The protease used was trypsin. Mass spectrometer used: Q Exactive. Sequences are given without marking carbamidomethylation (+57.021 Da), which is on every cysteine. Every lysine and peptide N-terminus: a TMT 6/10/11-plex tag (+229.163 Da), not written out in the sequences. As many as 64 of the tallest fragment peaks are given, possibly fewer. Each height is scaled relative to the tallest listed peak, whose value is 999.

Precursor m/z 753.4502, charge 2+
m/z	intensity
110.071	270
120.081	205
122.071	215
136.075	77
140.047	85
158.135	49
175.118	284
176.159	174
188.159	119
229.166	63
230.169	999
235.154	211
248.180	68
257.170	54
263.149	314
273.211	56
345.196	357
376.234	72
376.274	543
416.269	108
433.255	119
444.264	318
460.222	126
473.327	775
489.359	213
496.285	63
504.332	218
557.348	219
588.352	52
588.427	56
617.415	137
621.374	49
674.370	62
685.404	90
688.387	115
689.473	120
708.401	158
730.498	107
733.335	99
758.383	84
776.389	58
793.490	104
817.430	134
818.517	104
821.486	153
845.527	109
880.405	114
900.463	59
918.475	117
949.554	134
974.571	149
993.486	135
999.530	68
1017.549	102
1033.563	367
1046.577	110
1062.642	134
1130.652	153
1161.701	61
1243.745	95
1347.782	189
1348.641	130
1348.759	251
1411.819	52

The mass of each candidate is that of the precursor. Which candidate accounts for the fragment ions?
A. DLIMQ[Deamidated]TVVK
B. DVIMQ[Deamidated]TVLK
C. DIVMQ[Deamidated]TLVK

DVIMQ[Deamidated]TVLK, candidate B. Per candidate, the matched b and y ions number 4 for A, 15 for B and 12 for C.

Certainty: 0.99
Assigned peaks: 376.27 -> y1, 489.36 -> y2, 588.43 -> y3, 689.47 -> y4, 818.52 -> y5, 949.55 -> y6, 1062.64 -> y7, 1161.70 -> y8, 345.20 -> b1, 444.26 -> b2, 557.35 -> b3, 688.39 -> b4, 817.43 -> b5, 918.48 -> b6, 1017.55 -> b7, 900.46 -> b6-H2O, 999.53 -> b7-H2O, 416.27 -> a2, 230.17 -> intact tag